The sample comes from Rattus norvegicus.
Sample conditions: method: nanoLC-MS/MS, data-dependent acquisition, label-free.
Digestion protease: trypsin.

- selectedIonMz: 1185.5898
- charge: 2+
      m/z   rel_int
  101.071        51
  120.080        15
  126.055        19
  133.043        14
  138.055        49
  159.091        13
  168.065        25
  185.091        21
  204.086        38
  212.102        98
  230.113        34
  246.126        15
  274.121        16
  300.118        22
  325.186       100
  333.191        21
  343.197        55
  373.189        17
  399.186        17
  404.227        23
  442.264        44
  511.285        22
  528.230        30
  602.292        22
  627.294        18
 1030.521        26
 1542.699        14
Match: [Carbamidomethyl]-ATLVC[Carbamidomethyl]LISDFYPSDVEVAWK 40%
Neutral mass: 2369.165 Da
Annotation: 333.191: y2 +WK; 404.227: y3 +A; 1542.699: y13; 230.113: b2 +[Carbamidomethyl]-AT; 343.197: b3 +L; 442.264: b4 +V; 602.292: b5 +C[Carbamidomethyl]; 1030.521: b9; 212.102: b2-H2O; 325.186: b3-H2O; 101.071: a1; 185.091: int. PS; 246.126: int. C[Carbamidomethyl]L-CO; 274.121: int. C[Carbamidomethyl]L; 300.118: int. PSD; 373.189: int. LVC[Carbamidomethyl]; 399.186: int. PSDV; 528.230: int. PSDVE; 627.294: int. PSDVEV; 120.080: immonium F; 133.043: immonium C(cam); 159.091: immonium W